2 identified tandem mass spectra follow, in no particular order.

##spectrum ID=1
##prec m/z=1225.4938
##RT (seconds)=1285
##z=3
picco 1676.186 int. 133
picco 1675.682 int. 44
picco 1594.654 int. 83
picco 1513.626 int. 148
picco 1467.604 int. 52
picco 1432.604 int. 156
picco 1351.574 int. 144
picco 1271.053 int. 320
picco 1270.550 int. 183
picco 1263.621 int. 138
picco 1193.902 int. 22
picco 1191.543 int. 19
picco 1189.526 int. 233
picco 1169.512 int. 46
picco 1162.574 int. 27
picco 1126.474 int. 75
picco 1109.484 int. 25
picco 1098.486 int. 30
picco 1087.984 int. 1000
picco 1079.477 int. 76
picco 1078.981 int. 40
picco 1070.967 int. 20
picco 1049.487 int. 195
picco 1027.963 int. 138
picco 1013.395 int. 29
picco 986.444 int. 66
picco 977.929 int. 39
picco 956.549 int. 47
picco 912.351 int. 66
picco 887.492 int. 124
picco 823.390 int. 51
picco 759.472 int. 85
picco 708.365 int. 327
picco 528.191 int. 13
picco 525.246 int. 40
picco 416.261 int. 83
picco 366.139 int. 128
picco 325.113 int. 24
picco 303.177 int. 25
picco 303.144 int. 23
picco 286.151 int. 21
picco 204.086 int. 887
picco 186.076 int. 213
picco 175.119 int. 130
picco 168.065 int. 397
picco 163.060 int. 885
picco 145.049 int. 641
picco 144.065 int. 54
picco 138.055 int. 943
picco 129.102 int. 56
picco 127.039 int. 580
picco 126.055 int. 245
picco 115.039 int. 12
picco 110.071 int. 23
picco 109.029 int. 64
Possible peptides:
1) YRC(cam)N(HexNAc2Hex8)DTIPEDYEIQR (prob. 0.90)
Chemical formula: C147H232N26O80S; From protein: Cartilage oligomeric matrix protein (COMP, F6U3D3)
Labelled peaks: [(138.055, "HexNAc fragment"), (144.065, "HexNAc fragment"), (168.065, "HexNAc-2H2O"), (175.119, "y1"), (186.076, "HexNAc-H2O"), (204.086, "HexNAc"), (286.151, "y2-NH3"), (303.144, "b2-NH3"), (303.177, "y2"), (366.139, "HexHexNAc"), (416.261, "y3"), (525.246, "y8²⁺"), (528.191, "Hex2HexNAc"), (708.365, "y5"), (823.390, "y6"), (986.444, "Y0²⁺"), (1049.487, "y8"), (1087.984, "Y1²⁺"), (1162.574, "y9"), (1189.526, "Y2²⁺"), (1263.621, "y10"), (1270.550, "Y3²⁺"), (1271.053, "Y3²⁺ iso1"), (1351.574, "Y4²⁺"), (1432.604, "Y5²⁺")]

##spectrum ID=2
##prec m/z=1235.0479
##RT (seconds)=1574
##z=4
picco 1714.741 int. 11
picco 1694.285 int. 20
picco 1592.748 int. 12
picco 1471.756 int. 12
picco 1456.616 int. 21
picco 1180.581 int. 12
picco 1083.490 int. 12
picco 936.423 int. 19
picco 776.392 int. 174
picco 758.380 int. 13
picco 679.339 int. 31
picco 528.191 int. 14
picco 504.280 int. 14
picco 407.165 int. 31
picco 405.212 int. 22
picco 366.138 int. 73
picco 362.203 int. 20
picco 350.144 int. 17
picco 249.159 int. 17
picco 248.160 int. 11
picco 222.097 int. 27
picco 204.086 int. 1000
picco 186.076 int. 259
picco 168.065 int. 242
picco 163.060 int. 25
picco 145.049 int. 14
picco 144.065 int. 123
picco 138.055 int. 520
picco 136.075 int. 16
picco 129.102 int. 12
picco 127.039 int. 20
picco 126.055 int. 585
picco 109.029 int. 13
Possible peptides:
1) YIQVVYLHNNNISAVGSNDFC(cam)PPGYNTK with an N-glycan of about 1753 Da, composition not settled (prob. 0.90)
Labelled peaks: [(129.102, "y1-H2O"), (136.075, "immonium Y"), (138.055, "HexNAc fragment"), (144.065, "HexNAc fragment"), (168.065, "HexNAc-2H2O"), (186.076, "HexNAc-H2O"), (204.086, "HexNAc"), (248.160, "y2"), (249.159, "a2"), (362.203, "y3"), (366.138, "HexHexNAc"), (405.212, "b3"), (504.280, "b4"), (528.191, "Hex2HexNAc"), (679.339, "y6"), (758.380, "y7-H2O"), (776.392, "y7"), (936.423, "y8"), (1083.490, "y9"), (1456.616, "y13"), (1471.756, "b12"), (1592.748, "Y0²⁺"), (1694.285, "Y1²⁺")]

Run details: The sample was prepared from Equus caballus. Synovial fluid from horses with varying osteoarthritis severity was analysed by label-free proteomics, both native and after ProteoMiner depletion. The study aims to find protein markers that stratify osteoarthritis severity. Sample details: material: synovial fluid; extract: ProteoMiner depleted. The protease here was trypsin. Instrument for these spectra: Q Exactive.